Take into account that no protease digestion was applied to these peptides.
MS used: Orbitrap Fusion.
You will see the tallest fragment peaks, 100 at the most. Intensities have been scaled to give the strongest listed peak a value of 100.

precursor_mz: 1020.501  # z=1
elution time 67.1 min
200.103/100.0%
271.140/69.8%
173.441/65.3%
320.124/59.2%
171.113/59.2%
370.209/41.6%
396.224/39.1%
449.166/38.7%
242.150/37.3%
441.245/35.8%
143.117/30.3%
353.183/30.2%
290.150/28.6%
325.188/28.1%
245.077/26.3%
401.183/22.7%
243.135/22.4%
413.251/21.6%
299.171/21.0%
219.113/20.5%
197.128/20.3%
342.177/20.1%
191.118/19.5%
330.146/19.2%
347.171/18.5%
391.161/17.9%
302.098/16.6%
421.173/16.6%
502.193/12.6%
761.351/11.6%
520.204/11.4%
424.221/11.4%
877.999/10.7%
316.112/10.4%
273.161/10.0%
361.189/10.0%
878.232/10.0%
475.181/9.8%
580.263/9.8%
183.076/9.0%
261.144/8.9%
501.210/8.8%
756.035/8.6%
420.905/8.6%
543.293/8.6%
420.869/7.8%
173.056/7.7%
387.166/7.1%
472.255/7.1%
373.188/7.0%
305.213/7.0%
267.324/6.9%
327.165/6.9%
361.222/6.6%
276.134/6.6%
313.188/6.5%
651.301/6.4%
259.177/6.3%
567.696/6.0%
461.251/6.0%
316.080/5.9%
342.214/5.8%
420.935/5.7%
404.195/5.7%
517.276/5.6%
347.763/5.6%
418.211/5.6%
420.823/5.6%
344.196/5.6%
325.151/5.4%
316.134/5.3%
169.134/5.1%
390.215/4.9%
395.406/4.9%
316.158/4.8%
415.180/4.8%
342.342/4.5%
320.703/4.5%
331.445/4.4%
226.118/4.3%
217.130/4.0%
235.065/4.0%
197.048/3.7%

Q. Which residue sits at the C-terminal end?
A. Leucine or isoleucine, i.e. L/I.

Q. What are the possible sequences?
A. AVAQAFGDEL
ID confidence: 99%
Other possibilities: none

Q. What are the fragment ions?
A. [(143.117, "a(2)"), (171.113, "b(2)"), (242.150, "b(3)"), (243.135, "y(2)-H2O"), (261.144, "y(2)"), (342.214, "a(4)"), (370.209, "b(4)"), (413.251, "a(5)"), (415.180, "y(4)-H2O"), (424.221, "b(5)-NH3"), (441.245, "b(5)"), (580.263, "y(5)"), (651.301, "y(6)"), (761.351, "y(7)-H2O")]

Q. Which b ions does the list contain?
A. b2, b3, b4 and b5.